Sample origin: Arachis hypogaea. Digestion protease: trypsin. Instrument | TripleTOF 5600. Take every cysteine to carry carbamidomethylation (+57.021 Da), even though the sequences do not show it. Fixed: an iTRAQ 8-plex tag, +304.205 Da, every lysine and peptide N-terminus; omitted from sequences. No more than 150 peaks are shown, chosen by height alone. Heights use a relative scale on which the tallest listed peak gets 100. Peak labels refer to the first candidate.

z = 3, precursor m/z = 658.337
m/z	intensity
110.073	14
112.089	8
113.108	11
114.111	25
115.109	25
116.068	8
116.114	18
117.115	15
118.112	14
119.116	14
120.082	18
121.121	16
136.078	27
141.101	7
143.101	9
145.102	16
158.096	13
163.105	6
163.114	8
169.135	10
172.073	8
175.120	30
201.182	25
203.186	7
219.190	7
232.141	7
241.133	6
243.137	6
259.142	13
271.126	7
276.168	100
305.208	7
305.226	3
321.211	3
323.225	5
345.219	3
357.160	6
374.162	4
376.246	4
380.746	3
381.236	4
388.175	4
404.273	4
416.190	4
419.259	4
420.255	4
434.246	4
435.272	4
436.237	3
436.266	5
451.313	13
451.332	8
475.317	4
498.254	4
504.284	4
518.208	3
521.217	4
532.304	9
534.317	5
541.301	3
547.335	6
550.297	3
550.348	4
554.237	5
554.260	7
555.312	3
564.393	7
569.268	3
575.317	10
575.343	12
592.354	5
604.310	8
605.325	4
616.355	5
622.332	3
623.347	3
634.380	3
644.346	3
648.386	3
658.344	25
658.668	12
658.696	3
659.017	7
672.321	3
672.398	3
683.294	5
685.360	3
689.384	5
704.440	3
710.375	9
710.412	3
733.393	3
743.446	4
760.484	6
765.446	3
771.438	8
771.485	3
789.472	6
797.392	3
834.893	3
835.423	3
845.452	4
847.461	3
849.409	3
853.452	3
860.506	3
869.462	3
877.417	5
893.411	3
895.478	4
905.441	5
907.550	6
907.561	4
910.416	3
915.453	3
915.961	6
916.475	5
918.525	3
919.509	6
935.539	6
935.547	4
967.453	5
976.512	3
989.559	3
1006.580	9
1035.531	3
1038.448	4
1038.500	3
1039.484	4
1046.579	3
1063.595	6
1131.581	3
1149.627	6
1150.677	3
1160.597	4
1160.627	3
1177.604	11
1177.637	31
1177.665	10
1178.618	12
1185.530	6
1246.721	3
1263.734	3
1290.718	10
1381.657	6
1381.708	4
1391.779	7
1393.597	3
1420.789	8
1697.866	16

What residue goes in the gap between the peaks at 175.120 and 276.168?
Taking the difference yields 101.048, in agreement with threonine (T), residue mass 101.048.

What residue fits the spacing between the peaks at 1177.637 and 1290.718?
Difference 113.081, in line with leucine or isoleucine (L/I) (residue mass 113.084).

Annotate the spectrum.
175.120 y1+ | 276.168 y2+ | 554.260 y4+ | 683.294 y5+ | 910.416 y7+ | 967.453 y8+ | 1038.500 y9+ | 1185.530 y10+ | 1381.657 y12+ | 592.354 b2+ | 935.547 b5+ | 1006.580 b6+ | 1063.595 b7+ | 532.304 b7++ | 1177.637 b8+ | 1290.718 b9+ | 710.375 b10++ | 1697.866 b12+ | 259.142 y2-NH3+ | 374.162 y3-NH3+ | 893.411 y7-NH3+ | 575.317 b2-NH3+ | 771.438 b4-NH3+ | 918.525 b5-NH3+ | 989.559 b6-NH3+ | 1046.579 b7-NH3+ | 1160.597 b8-NH3+ | 907.550 a5+ | 658.344 p+++ | 136.078 imm Y | 113.108 tag reporter | 114.111 tag reporter | 115.109 tag reporter | 116.114 tag reporter | 117.115 tag reporter | 118.112 tag reporter | 119.116 tag reporter | 121.121 tag reporter

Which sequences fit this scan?
MRPVFAGNLEYDTR
Confidence: near certain

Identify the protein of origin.
RRM domain-containing protein (Ahy_A02g009714, A0A445EHU4), residues 1 to 14 (shared; other genes: 2).